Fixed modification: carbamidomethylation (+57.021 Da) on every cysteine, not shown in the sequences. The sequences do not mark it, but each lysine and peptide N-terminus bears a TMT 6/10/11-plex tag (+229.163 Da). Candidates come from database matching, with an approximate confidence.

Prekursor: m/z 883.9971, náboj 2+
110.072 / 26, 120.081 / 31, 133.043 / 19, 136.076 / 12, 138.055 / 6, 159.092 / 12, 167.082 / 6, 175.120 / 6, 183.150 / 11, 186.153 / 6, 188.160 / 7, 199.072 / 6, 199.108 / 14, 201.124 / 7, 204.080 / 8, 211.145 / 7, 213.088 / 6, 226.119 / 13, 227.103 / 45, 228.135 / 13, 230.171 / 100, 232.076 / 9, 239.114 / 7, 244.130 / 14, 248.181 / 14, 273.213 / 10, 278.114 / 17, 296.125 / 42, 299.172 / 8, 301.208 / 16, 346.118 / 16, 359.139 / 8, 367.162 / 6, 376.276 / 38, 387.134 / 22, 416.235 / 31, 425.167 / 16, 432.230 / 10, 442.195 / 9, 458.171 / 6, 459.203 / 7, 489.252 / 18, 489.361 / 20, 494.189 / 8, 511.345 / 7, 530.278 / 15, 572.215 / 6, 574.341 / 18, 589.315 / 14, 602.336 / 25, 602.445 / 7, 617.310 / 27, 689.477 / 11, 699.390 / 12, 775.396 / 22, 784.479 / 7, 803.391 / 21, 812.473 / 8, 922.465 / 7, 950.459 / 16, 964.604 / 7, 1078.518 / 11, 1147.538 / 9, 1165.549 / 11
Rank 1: AN[+0.9840]NSWFQSILK
Posterior probability: 95%
Lower-ranked matches: none
Mods: deamidation on N2; Error: +1.6 ppm; Matched intensity: 45%; Organism: Mus musculus; Order not shown by the fragments: none
Fragment ions: 120.081 is imm(F), 159.092 is imm(W), 230.171 is intact tag, 273.213 is a(1), 301.208 is b(1), 376.276 is y(1), 416.235 is b(2), 489.361 is y(2), 530.278 is b(3), 589.315 is a(4), 602.445 is y(3), 617.310 is b(4), 689.477 is y(4), 775.396 is a(5), 803.391 is b(5), 922.465 is a(6), 950.459 is b(6), 964.604 is y(6), 1078.518 is b(7), 1147.538 is b(8)-H2O, 1165.549 is b(8)

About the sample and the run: Sample from Mus musculus. Recorded for this sample: strain: C57BL/6J; material: pancreatic islets.